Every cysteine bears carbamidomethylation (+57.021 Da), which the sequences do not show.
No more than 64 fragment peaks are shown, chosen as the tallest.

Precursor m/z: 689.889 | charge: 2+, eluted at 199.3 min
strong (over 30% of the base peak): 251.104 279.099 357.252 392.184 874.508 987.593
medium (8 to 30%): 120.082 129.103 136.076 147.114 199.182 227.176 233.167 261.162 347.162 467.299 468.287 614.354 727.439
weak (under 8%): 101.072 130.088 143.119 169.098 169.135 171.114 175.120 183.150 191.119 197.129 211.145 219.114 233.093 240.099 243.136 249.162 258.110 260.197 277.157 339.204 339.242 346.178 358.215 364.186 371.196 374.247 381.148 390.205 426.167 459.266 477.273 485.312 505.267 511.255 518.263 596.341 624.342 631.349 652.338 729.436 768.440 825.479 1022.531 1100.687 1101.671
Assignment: N(+0.98)YIIFIEQPLK
Probability correct: 0.99
Close rivals: n/a
Modifications: deamidation on N1; Formula: C67H103N13O18; Bonds covered: 9 of 10; Protein match: Carotenoid-cleaving dioxygenase, mitochondrial (BCO2, Q9BYV7); Position in protein: 293-303; Observed mass: 1377.763 Da; Stretches of unproven order: N1-Y2
Fragment matches:
b2 279.099
a2 251.104
y7 874.508
y3 357.252
b3 392.184
y8 987.593
y6 727.439
internal II-CO 199.182
y1 147.114
y5 614.354
Imm-Y 136.076
y4-NH3 468.287
Imm-F 120.082
internal IF 261.162
internal IF-CO 233.167
internal II 227.176
y1-H2O 129.103
y4-H2O 467.299
y1-NH3 130.088
internal PL 211.145
y4 485.312
y9 1100.687
a4 477.273
b4 505.267
y2 260.197
internal PL-CO 183.150
internal IIF 374.247
a3 364.186
b5 652.338
internal IEQ 371.196
internal FIEQ 518.263
internal FIE 390.205
internal EQ 258.110
y5-H2O 596.341
y3-H2O 339.242
internal IE 243.136
Imm-Q 101.072
internal QPL 339.204
a5 624.342
internal YI-CO 249.162
internal YI 277.157
b8 1022.531
internal EQ-H2O 240.099

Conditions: The origin of the sample is Homo sapiens. Experimental condition: method: Q Exactive, LC-MS/MS. The proteins had been digested by trypsin. MS2 fragmentation method: HCD.